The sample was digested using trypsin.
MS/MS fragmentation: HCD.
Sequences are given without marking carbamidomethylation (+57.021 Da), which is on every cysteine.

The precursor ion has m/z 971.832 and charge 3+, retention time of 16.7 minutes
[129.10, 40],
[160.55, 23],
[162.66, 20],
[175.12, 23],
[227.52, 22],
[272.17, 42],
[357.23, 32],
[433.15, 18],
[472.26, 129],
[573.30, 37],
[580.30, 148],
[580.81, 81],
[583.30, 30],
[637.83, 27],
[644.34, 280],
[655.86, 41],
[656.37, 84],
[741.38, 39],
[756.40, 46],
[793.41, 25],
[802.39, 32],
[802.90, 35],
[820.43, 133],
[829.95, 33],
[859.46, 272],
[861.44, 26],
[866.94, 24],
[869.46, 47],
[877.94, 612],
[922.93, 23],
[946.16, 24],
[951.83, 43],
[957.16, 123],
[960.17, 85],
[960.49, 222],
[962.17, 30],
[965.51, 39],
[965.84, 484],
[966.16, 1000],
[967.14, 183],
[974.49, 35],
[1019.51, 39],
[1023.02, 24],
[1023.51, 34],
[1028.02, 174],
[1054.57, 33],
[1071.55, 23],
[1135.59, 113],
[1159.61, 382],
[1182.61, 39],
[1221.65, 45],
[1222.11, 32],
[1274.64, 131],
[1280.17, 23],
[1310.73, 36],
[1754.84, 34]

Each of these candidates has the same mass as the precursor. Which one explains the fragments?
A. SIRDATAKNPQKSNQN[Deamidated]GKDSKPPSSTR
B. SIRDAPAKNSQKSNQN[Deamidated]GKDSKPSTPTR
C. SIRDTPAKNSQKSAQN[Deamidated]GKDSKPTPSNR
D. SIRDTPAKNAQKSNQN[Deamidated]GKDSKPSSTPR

D: SIRDTPAKNAQKSNQN[Deamidated]GKDSKPSSTPR. b and y ions matched in the spectrum: 21 for A, 3 for B, 6 for C and 25 for D.

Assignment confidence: 99%
Labelled peaks:
y(1) 175.12
y(2) 272.17
b(3) 357.23
b(4) 472.26
b(5) 573.30
y(11)^2 580.30
b(11)-NH3^2 583.30
y(12)^2 637.83
y(6) 644.34
b(12)^2 655.86
b(7) 741.38
b(14)^2 756.40
y(15)^2 802.39
y(15)^2 isotope 802.90
b(15)^2 820.43
y(8) 859.46
b(16)^2 877.94
b(9)-H2O 965.51
parent-H2O^3 965.84
parent-NH3^3 966.16
y(9) 974.49
b(19)-NH3^2 1019.51
y(19)^2 1023.02
b(19)^2 1028.02
b(10) 1054.57
b(20)^2 1071.55
b(21)^2 1135.59
y(11) 1159.61
b(11) 1182.61
y(12) 1274.64
b(12) 1310.73